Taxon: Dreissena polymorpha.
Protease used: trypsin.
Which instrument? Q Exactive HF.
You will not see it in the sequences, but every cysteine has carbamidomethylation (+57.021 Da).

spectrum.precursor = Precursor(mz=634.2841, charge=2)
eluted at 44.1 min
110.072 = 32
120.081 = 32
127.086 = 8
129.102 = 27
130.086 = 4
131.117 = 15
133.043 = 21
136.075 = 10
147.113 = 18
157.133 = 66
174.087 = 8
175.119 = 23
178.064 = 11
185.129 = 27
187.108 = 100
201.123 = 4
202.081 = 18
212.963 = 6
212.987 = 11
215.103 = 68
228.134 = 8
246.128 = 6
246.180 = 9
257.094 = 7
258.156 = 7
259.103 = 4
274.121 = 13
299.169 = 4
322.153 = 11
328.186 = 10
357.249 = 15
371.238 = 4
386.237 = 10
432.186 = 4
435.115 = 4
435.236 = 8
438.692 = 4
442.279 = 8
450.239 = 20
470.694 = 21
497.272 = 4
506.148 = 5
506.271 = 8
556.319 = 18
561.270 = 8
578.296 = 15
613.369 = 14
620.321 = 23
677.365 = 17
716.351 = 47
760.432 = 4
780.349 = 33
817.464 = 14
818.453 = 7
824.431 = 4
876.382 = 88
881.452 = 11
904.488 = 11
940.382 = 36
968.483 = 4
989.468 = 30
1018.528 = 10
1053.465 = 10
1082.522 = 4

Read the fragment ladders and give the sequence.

Precursor: m/z 634.2841; charge: 2+; neutral mass: 1266.554 Da.

The y series is read from the C-terminus and starts from water plus a proton (19.018):
y1 175.119: +156.101 = R
y2 322.153: +147.034 = M(+15.99)
y3 435.236: +113.083 = L/I
y4 506.271: +71.035 = A
y5 620.321: +114.050 = N
y6 780.349: +160.028 = C(+57.02)
y7 940.382: +160.033 = C(+57.02)
y8 1053.465: +113.083 = L/I
The gap from the last y ion to the whole peptide (MH+) is 214.10, which corresponds to a gap that may be D + V (this step gives no order)

With a proton (1.007) as the starting point, the b ladder from the N-terminus reads:
b2 215.103: +214.096 = a gap that may be D + V (this step gives no order)
b3 328.186: +113.083 = L/I

These steps get as far as <214.096>LCCNALM(ox)R, leaving the gaps open. I and L are not distinguished.

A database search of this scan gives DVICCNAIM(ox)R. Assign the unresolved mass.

214.096 Da is DV, whose residues add up to 214.095.
Whole peptide: calculated 1266.552 Da, measured 1266.554.

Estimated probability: 99%
Fragment assignments:
- y1, 175.12
- y2, 322.15
- y3, 435.24
- y4, 506.27
- y5, 620.32
- y6, 780.35
- y7, 940.38
- y7²⁺, 470.69
- y8, 1053.47
- b2, 215.10
- b3, 328.19
- y2-CH4SO, 258.16
- y3-CH4SO, 371.24
- y4-CH4SO, 442.28
- y5-CH4SO, 556.32
- y6-CH4SO, 716.35
- y7-CH4SO, 876.38
- y7-CH4SO²⁺, 438.69
- y8-CH4SO, 989.47
- a2, 187.11
- CCNA internal, 506.15
- imm C(cam), 133.04
Likely co-fragmented peptide: ALNSGFVQGM(ox)VK/2 at m/z 633.83, with y1 147.11, b2 185.13, y2 246.18, b3 299.17, y4 450.24, y5 578.30, y6 677.37, y7 824.43, y8 881.45, y9 968.48